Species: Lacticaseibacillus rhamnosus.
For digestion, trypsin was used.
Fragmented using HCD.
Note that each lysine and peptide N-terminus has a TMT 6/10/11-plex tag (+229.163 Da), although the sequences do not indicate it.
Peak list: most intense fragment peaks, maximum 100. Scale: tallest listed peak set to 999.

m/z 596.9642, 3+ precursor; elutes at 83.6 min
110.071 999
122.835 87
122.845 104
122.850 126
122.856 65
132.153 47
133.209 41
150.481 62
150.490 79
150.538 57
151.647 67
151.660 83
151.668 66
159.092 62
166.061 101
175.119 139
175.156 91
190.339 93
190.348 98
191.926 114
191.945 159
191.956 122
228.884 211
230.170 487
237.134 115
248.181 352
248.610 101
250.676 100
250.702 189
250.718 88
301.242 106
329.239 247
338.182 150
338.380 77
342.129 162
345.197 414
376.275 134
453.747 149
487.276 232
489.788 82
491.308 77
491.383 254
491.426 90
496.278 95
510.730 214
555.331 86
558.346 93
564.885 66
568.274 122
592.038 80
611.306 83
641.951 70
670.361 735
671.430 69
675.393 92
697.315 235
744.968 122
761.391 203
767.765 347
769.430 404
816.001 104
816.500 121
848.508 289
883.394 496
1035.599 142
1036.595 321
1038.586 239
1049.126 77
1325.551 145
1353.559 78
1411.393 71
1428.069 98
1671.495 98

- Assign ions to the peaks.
    110.071 immonium H
  159.092 immonium W
  175.119 y1
  230.170 intact tag
  301.242 a1
  329.239 b1
  338.182 y2
  342.129 internal-PED
  453.747 b6^2+
  510.730 y7^2+
  555.331 b3
  568.274 y4
  611.306 b8^2+
  670.361 b4
  697.315 y5
  769.430 b5
  883.394 y6

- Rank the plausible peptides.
    VPEDVHWETEYR, 99%

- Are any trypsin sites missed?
  The peptide contains none.